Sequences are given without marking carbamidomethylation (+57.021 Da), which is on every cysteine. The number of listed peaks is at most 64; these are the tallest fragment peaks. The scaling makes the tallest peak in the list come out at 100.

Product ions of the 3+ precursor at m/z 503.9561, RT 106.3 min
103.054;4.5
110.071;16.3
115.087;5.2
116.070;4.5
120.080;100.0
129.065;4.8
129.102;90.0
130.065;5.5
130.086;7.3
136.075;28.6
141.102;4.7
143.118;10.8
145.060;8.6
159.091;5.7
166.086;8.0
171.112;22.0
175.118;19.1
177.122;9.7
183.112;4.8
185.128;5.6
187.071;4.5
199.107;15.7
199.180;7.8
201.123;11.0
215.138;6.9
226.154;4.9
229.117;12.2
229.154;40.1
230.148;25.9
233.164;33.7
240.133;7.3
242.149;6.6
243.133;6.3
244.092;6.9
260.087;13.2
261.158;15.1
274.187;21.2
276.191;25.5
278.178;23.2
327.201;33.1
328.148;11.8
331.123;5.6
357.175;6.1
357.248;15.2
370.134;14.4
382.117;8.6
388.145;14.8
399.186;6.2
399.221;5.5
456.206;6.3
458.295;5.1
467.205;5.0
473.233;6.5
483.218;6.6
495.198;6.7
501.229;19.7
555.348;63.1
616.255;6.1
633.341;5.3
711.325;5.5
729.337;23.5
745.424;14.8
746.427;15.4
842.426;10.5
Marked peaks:
145.06 b(2)
229.15 y(2)
242.15 int AGI
244.09 int GDA
260.09 b(3)
278.18 y(5)^2
327.20 int PTK
331.12 b(4)
357.18 int DAGI
357.25 y(3)
370.13 b(5)-H2O
388.15 b(5)
399.22 int GIID
458.30 y(4)
473.23 a(6)
483.22 b(6)-H2O
501.23 b(6)
555.35 y(5)
711.33 b(8)-H2O
729.34 b(8)
842.43 b(9)
Likeliest peptide: SGDAGIIDLIPTKPL
Confidence: very strong
Modifications: none
Elemental formula: C68H116N16O22
Theoretical neutral mass: 1508.8450 Da
Precursor mass error: +1.0 ppm
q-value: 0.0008
Observed mass: 1508.846 Da
Specificity: one end was not made by the enzyme
Order taken from the database: S1-G2, I7-D8, P14-L15

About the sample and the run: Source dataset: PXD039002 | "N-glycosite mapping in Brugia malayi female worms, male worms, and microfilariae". In terms of species, the sample is from Brugia malayi. Sample conditions: material: microfilariae; time: microfilariae; treatment: PNGase F deglycosylation in 18O water; extract: total tryptic peptides (no enrichment). Proteins were cut into peptides with trypsin. The spectra come from Q Exactive, and fragmentation was by HCD.